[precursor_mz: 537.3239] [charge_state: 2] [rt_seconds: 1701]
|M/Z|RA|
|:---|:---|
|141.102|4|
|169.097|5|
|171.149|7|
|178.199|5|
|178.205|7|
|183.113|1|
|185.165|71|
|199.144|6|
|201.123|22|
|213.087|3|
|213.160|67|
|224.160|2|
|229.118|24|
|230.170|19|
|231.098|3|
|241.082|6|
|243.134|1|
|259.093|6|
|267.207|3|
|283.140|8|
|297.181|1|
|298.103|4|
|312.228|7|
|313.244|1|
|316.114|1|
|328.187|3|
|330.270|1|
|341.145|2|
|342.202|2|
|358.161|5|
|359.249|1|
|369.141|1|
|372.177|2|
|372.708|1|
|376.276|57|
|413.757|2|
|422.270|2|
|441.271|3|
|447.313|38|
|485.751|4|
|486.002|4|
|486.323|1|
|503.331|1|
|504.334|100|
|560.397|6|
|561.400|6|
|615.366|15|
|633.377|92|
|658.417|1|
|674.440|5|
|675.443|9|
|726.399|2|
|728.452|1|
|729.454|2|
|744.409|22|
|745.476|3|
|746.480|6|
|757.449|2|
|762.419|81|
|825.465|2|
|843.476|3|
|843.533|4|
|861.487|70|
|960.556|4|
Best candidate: IVVEEGAK[TMT6plex]
Probability: 0.99
Calculated mass: 1072.6331 Da
Error: +0.1 ppm
Intensity explained: 87%
From protein: Pyruvate dehydrogenase protein X component, mitochondrial (Pdhx, Q8BKZ9)
Position in protein: 113-120
Observed mass: 1072.633 Da
Fragment assignments: 504.334 y_3 | 633.377 y_4 | 762.419 y_5 | 185.165 a_2 | 861.487 y_6 | 213.160 b_2 | 376.276 y_1 | 447.313 y_2 | 229.118 int VE | 744.409 y_5-H2O | 201.123 int VE-CO | 230.170 cleaved tag | 615.366 y_4-H2O | 312.228 b_3 | 171.149 int VV-CO | 259.093 int EE | 241.082 int EE-H2O | 199.144 int VV | 358.161 int VEE | 960.556 y_7 | 298.103 int EEG-H2O | 231.098 int EE-CO | 441.271 b_4 | 843.476 y_6-H2O | 328.187 int VVE | 372.708 y_5-H2O^2 | 316.114 int EEG | 359.249 y_1-NH3 | 486.323 y_3-H2O

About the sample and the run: Sample origin: Mus musculus. Recorded for this sample: run type: fraction series; material: liver; genotype: Hlcs floxed; time: 24 h fasted; tmt mix: eGFP-injected control and iCre-injected Hlcs liver knockout; fraction: 9. The protease used was trypsin. The instrument in this experiment was Orbitrap Fusion Lumos; ions were fragmented by HCD.